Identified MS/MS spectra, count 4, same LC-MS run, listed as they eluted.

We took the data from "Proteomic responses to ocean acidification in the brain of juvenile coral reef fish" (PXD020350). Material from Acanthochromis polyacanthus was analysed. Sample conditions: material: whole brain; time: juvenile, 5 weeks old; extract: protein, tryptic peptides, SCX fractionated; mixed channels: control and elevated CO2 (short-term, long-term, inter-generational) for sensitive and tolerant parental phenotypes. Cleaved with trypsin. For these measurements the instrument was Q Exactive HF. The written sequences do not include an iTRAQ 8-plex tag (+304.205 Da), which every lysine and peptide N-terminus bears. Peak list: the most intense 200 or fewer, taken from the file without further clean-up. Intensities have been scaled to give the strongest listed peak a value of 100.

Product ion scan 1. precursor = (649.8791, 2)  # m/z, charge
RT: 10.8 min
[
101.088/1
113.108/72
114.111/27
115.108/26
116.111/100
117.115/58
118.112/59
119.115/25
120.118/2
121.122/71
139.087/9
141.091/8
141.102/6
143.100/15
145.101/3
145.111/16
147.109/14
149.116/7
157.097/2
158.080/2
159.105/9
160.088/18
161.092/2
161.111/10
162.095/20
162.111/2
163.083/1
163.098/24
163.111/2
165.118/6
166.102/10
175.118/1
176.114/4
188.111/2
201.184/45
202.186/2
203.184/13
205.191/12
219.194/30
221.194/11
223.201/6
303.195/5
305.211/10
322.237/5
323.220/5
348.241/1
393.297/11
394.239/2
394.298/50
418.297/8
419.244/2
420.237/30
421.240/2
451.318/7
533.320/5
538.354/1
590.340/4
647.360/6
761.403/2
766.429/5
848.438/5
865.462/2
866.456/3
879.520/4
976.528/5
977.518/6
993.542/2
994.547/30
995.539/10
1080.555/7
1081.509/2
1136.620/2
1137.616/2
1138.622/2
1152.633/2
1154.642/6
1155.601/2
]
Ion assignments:
| m/z | ion |
|---|---|
| 113.108 | reporter ion |
| 114.111 | reporter ion |
| 115.108 | reporter ion |
| 116.111 | reporter ion |
| 117.115 | reporter ion |
| 118.112 | reporter ion |
| 119.115 | reporter ion |
| 120.118 | reporter ion |
| 121.122 | reporter ion |
| 305.211 | intact tag |
| 420.237 | b1 |
| 421.240 | b1 M+1 |
| 451.318 | y1 |
| 533.320 | b2 |
| 538.354 | y2 |
| 590.340 | b3 |
| 647.360 | b4 |
| 761.403 | b5 |
| 766.429 | y5 |
| 848.438 | b6 |
| 879.520 | y6 |
Leading candidate: DLGGNSK, 90%
Theoretical neutral mass: 1297.7451 Da | Cleavages seen: 6 of 6 | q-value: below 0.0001 | Order taken from the database: none

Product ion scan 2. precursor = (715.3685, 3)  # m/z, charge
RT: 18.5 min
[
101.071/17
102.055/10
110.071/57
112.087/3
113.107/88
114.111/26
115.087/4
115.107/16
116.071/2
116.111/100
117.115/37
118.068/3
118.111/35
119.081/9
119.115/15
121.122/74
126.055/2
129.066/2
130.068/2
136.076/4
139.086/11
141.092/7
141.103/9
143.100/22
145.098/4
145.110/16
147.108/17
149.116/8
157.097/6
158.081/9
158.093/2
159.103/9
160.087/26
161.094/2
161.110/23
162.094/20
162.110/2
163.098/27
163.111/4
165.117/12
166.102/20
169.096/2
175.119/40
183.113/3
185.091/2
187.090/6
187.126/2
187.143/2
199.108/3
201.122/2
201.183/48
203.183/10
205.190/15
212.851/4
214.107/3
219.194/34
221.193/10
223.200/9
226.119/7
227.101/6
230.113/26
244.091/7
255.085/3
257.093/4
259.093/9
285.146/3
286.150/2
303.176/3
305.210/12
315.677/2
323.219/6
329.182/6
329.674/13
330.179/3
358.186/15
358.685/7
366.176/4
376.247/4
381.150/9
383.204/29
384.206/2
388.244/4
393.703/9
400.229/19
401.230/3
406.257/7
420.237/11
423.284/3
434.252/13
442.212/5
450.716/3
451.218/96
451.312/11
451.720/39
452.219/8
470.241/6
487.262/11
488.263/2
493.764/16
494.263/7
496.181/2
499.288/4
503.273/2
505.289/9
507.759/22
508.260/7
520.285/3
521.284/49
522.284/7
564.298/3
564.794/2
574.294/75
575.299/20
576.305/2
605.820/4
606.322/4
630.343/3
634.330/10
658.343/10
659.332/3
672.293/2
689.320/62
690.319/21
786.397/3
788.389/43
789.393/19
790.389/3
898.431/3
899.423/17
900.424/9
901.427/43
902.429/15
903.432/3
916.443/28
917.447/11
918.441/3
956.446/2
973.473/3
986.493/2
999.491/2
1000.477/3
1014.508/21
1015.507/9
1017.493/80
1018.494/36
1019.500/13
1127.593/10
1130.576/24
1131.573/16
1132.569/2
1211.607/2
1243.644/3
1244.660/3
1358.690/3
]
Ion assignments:
| m/z | ion |
|---|---|
| 101.071 | Imm-Q |
| 110.071 | Imm-H |
| 112.087 | Imm-R-NH3 |
| 113.107 | reporter ion |
| 114.111 | reporter ion |
| 115.107 | reporter ion |
| 116.111 | reporter ion |
| 117.115 | reporter ion |
| 118.111 | reporter ion |
| 119.115 | reporter ion |
| 121.122 | reporter ion |
| 129.066 | int GA |
| 157.097 | int SP-CO |
| 158.093 | y1-NH3 |
| 175.119 | y1 |
| 185.091 | int SP |
| 226.119 | int PQ |
| 230.113 | int TQ |
| 244.091 | int GAD |
| 303.176 | y2 |
| 305.210 | intact tag |
| 329.182 | int TQV |
| 329.674 | b3 2+ |
| 330.179 | b3 2+ M+1 |
| 358.186 | b4 2+ |
| 358.685 | b4 2+ M+1 |
| 381.150 | int DHGA |
| 383.204 | y3-NH3 |
| 384.206 | y3-NH3 M+1 |
| 393.703 | b5 2+ |
| 400.229 | y3 |
| 401.230 | y3 M+1 |
| 406.257 | b1 |
| 442.212 | b6-H2O 2+ |
| 451.218 | b6 2+ |
| 451.720 | b6 2+ M+1 |
| 452.219 | b6 2+ M+2 |
| 470.241 | y4-NH3 |
| 487.262 | y4 |
| 488.263 | y4 M+1 |
| 503.273 | b2-H2O |
| 507.759 | b7 2+ |
| 508.260 | b7 2+ M+1 |
| 521.284 | b2 |
| 522.284 | b2 M+1 |
| 564.298 | b8 2+ |
| 574.294 | y5 |
| 575.299 | y5 M+1 |
| 576.305 | y5 M+2 |
| 605.820 | b9-H2O 2+ |
| 606.322 | b9-H2O 2+ M+1 |
| 630.343 | a3 |
| 658.343 | b3 |
| 672.293 | y6-NH3 |
| 689.320 | y6 |
| 690.319 | y6 M+1 |
| 786.397 | b5 |
| 788.389 | y7 |
| 789.393 | y7 M+1 |
| 898.431 | y8-H2O |
| 899.423 | y8-NH3 |
| 900.424 | y8-NH3 M+1 |
| 901.427 | b6 |
| 902.429 | b6 M+1 |
| 903.432 | b6 M+2 |
| 916.443 | y8 |
| 917.447 | y8 M+1 |
| 999.491 | y9-H2O |
| 1000.477 | y9-NH3 |
| 1014.508 | b7 |
| 1015.507 | b7 M+1 |
| 1017.493 | y9 |
| 1018.494 | y9 M+1 |
| 1019.500 | y9 M+2 |
| 1127.593 | b8 |
| 1130.576 | y10 |
| 1131.573 | y10 M+1 |
| 1132.569 | y10 M+2 |
| 1243.644 | y11 |
| 1358.690 | y12 |
Leading candidate: TDHGADIITQVDSSPQR, 99%
Theoretical neutral mass: 2143.0812 Da | Cleavages seen: 16 of 16 | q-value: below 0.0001 | Order taken from the database: none

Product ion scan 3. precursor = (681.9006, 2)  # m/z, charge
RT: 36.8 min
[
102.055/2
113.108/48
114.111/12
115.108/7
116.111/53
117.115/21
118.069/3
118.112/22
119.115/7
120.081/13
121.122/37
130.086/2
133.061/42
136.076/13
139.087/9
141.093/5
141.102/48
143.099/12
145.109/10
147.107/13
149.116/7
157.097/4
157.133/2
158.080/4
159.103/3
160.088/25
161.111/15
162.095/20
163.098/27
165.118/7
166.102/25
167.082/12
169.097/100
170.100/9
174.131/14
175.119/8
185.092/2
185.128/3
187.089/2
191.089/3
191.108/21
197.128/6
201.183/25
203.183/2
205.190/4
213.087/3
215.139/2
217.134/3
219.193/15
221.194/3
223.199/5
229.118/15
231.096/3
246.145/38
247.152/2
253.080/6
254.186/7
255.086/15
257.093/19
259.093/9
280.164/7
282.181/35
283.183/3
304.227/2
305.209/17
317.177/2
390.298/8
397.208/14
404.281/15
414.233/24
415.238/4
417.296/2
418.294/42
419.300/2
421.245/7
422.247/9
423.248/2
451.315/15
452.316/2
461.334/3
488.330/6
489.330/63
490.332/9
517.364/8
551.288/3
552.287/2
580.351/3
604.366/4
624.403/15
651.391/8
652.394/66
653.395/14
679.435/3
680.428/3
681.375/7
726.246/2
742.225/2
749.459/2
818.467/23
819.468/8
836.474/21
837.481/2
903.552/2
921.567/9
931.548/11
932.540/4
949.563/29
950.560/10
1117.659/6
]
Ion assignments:
| m/z | ion |
|---|---|
| 113.108 | reporter ion |
| 114.111 | reporter ion |
| 115.108 | reporter ion |
| 116.111 | reporter ion |
| 117.115 | reporter ion |
| 118.112 | reporter ion |
| 119.115 | reporter ion |
| 121.122 | reporter ion |
| 133.061 | y1 |
| 136.076 | Imm-Y |
| 229.118 | y2-NH3 |
| 246.145 | y2 |
| 282.181 | int LPA |
| 283.183 | int LPA M+1 |
| 305.209 | intact tag |
| 317.177 | y3 |
| 390.298 | a1 |
| 397.208 | y4-NH3 |
| 414.233 | y4 |
| 415.238 | y4 M+1 |
| 418.294 | b1 |
| 419.300 | b1 M+1 |
| 461.334 | a2 |
| 489.330 | b2 |
| 490.332 | b2 M+1 |
| 624.403 | a3 |
| 652.394 | b3 |
| 653.395 | b3 M+1 |
| 749.459 | b4 |
| 818.467 | b5-H2O |
| 819.468 | b5-H2O M+1 |
| 836.474 | b5 |
| 837.481 | b5 M+1 |
| 921.567 | a6 |
| 931.548 | b6-H2O |
| 949.563 | b6 |
| 950.560 | b6 M+1 |
| 1117.659 | b8 |
Leading candidate: LAYPSLPALN, 99%
Theoretical neutral mass: 1361.7862 Da | Cleavages seen: 9 of 9 | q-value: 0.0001 | Order taken from the database: none

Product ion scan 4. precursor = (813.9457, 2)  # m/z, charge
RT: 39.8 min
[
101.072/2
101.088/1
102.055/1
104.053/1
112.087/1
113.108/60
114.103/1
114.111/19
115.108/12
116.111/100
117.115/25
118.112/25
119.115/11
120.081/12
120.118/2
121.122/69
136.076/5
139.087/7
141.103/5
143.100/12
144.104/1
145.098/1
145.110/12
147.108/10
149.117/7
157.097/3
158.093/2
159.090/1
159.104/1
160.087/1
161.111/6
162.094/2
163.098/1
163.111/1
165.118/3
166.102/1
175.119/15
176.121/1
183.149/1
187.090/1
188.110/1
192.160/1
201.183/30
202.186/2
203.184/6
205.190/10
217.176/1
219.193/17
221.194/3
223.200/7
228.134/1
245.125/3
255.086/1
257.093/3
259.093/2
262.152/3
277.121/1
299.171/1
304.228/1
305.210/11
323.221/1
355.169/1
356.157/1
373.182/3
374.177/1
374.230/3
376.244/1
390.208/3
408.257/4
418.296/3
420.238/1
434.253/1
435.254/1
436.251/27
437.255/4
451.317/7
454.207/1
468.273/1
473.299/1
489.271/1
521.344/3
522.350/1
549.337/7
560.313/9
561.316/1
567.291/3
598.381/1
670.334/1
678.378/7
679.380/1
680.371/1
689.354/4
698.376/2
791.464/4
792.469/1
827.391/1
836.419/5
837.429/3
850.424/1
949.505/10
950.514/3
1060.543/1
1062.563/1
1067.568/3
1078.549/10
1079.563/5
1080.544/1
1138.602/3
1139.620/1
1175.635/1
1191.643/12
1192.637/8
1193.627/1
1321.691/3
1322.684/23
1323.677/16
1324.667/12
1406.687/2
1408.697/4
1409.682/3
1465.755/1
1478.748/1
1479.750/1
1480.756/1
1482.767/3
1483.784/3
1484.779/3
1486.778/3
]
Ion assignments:
| m/z | ion |
|---|---|
| 101.072 | Imm-Q |
| 102.055 | Imm-E |
| 104.053 | Imm-M |
| 112.087 | Imm-R-NH3 |
| 113.108 | reporter ion |
| 114.103 | reporter ion |
| 114.111 | reporter ion |
| 115.108 | reporter ion |
| 116.111 | reporter ion |
| 117.115 | reporter ion |
| 118.112 | reporter ion |
| 119.115 | reporter ion |
| 120.118 | reporter ion |
| 121.122 | reporter ion |
| 158.093 | y1-NH3 |
| 175.119 | y1 |
| 176.121 | y1 M+1 |
| 245.125 | y2-NH3 |
| 262.152 | y2 |
| 299.171 | int AVQ |
| 305.210 | intact tag |
| 373.182 | y3-NH3 |
| 390.208 | y3 |
| 408.257 | a1 |
| 436.251 | b1 |
| 437.255 | b1 M+1 |
| 489.271 | y4 |
| 521.344 | a2 |
| 522.350 | a2 M+1 |
| 549.337 | b2 |
| 560.313 | y5 |
| 561.316 | y5 M+1 |
| 678.378 | b3 |
| 679.380 | b3 M+1 |
| 689.354 | y6 |
| 791.464 | b4 |
| 792.469 | b4 M+1 |
| 836.419 | y7 |
| 837.429 | y7 M+1 |
| 949.505 | y8 |
| 950.514 | y8 M+1 |
| 1060.543 | y9-H2O |
| 1067.568 | b6 |
| 1078.549 | y9 |
| 1138.602 | b7 |
| 1191.643 | y10 |
| 1192.637 | y10 M+1 |
Leading candidate: MIELFEAVQSR, 99%
Theoretical neutral mass: 1625.8754 Da | Cleavages seen: 10 of 10 | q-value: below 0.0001 | Order taken from the database: none